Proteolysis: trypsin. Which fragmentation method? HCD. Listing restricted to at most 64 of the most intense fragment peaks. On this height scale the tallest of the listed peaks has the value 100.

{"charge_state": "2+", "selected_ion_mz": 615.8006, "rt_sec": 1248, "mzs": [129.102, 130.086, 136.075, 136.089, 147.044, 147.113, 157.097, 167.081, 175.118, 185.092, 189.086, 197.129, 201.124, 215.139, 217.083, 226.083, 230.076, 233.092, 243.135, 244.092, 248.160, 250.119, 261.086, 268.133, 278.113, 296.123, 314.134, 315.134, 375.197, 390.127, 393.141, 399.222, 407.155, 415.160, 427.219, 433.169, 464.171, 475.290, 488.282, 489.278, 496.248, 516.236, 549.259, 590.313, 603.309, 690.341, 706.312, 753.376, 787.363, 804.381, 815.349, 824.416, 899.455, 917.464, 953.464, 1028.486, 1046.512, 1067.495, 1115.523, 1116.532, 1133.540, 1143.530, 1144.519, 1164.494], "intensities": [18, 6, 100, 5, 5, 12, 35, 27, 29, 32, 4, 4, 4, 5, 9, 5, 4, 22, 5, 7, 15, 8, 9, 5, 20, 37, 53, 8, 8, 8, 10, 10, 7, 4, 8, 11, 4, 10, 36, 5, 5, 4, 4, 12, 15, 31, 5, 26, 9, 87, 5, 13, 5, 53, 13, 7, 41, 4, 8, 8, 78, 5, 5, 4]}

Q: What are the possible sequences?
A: PSEINSDIAER (prob. 99%)

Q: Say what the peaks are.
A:
| m/z | ion |
|---|---|
| 175.118 | y1 |
| 375.197 | y3 |
| 488.282 | y4 |
| 603.309 | y5 |
| 690.341 | y6 |
| 804.381 | y7 |
| 917.464 | y8 |
| 1046.512 | y9 |
| 1133.540 | y10 |
| 185.092 | b2 |
| 314.134 | b3 |
| 427.219 | b4 |
| 787.363 | y7-NH3 |
| 899.455 | y8-H2O |
| 1115.523 | y10-H2O |
| 167.081 | b2-H2O |
| 296.123 | b3-H2O |
| 157.097 | a2 |
| 399.222 | a4 |
| 189.086 | int SE-CO |
| 215.139 | int EI-CO |
| 217.083 | int SE |
| 243.135 | int EI |
| 1116.532 | y10-H2O iso1 |

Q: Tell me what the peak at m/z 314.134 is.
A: What appears at m/z 314.134 is b3, namely the first 3 residues (PSE), charge 1+.

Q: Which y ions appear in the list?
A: y1, y3, y4, y5, y6, y7, y8, y9 and y10.

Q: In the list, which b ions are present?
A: b2, b3 and b4.

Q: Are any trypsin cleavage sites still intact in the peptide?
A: There are none.